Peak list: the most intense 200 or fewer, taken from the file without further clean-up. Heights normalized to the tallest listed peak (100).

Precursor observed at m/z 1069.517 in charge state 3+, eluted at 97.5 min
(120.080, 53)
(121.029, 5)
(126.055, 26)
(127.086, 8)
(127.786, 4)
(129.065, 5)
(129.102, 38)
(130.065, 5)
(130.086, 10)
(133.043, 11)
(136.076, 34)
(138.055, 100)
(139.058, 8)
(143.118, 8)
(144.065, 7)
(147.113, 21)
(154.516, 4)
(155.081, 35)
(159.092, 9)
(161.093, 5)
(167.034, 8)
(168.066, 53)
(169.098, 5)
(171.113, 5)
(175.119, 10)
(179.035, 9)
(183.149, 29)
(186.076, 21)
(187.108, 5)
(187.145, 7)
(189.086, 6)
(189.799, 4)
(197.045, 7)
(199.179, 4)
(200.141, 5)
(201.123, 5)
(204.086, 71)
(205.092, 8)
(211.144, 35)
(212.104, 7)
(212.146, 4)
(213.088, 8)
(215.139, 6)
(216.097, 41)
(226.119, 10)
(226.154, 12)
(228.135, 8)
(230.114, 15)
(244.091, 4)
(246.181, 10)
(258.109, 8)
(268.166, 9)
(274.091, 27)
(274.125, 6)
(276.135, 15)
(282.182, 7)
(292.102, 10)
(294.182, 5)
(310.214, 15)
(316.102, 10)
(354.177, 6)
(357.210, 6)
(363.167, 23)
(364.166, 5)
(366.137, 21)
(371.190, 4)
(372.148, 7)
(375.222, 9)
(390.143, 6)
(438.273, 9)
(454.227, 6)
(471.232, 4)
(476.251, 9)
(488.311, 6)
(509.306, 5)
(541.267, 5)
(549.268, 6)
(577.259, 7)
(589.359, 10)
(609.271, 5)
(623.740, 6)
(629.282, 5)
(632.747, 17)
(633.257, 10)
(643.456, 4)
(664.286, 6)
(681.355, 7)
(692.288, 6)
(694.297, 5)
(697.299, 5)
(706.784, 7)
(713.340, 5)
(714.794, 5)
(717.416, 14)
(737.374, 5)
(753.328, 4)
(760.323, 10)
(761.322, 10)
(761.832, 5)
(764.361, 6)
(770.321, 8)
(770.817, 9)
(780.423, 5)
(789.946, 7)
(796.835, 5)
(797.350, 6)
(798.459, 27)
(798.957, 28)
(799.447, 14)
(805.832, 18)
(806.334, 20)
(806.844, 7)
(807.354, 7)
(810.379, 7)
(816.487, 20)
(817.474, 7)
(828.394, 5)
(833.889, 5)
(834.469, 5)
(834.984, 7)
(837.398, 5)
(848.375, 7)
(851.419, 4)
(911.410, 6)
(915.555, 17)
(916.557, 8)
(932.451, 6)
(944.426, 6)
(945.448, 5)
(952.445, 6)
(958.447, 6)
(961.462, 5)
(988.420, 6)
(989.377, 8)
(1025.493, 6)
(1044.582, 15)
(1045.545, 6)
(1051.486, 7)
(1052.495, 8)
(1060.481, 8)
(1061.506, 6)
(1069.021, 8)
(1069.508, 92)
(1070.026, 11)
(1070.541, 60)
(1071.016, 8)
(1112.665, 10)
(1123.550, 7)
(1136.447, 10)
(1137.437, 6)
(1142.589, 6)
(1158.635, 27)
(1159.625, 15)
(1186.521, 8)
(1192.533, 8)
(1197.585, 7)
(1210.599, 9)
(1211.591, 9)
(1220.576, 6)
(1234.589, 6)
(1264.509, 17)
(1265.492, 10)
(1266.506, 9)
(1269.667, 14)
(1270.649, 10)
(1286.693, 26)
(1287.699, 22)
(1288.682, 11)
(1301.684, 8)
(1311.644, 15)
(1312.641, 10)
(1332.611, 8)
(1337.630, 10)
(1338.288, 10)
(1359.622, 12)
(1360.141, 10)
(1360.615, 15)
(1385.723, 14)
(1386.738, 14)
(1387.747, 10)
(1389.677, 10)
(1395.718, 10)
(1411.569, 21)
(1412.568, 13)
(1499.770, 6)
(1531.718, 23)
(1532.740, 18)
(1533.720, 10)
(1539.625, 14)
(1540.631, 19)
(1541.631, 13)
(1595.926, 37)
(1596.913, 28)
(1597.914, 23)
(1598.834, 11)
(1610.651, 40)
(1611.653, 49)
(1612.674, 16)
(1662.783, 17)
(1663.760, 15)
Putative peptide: TSSEAFHSC[Carbamidomethyl]EQFQAPLVQNEVVQTLEVK picked at isotope +1 (85%)
Theoretical neutral mass: 3204.5397 Da
Intensity explained: 33%
Protein: Alpha-2-macroglobulin (LOC127362163, A0A8P4KEH9)
Measured neutral mass: 3205.529 Da (M+1 peak)
Peak annotations:
  147.113 y1
  246.181 y2
  375.222 y3
  488.311 y4
  589.359 y5
  717.416 y6
  816.487 y7
  915.555 y8
  1044.582 y9
  1158.635 y10
  1286.693 y11
  1595.926 y14
  798.459 y14 2+
  189.086 b2
  760.323 b7
  1136.447 b10
  1264.509 b11
  632.747 b11 2+
  1411.569 b12
  1539.625 b13
  770.321 b13 2+
  1610.651 b14
  805.832 b14 2+
  1359.622 b24 2+
  129.102 y1-H2O
  130.086 y1-NH3
  357.210 y3-H2O
  799.447 y7-NH3
  1269.667 y11-NH3
  789.946 y14-NH3 2+
  258.109 b3-H2O
  989.377 b9-H2O
  623.740 b11-H2O 2+
  761.322 b13-H2O 2+
  796.835 b14-H2O 2+
  1186.521 b21-H2O 2+
  161.093 a2
  282.182 internal APL
  310.214 internal PLV
  438.273 internal PLVQ
  681.355 internal PLVQNE
  120.080 Imm-F
  133.043 Imm-C(cam)
  770.817 b13 2+ isotope
  798.957 y14 2+ isotope
  806.334 b14 2+ isotope
  916.557 y8 isotope
  1287.699 y11 isotope
  1412.568 b12 isotope
  1540.631 b13 isotope
  1541.631 b13 2nd isotope
  1611.653 b14 isotope

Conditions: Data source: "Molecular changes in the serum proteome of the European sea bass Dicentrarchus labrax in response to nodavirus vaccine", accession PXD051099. The sample under study is from Dicentrarchus labrax. Conditions of this sample: material: blood serum. Peptides were produced with trypsin as the protease. For these measurements the instrument was Orbitrap Exploris 480.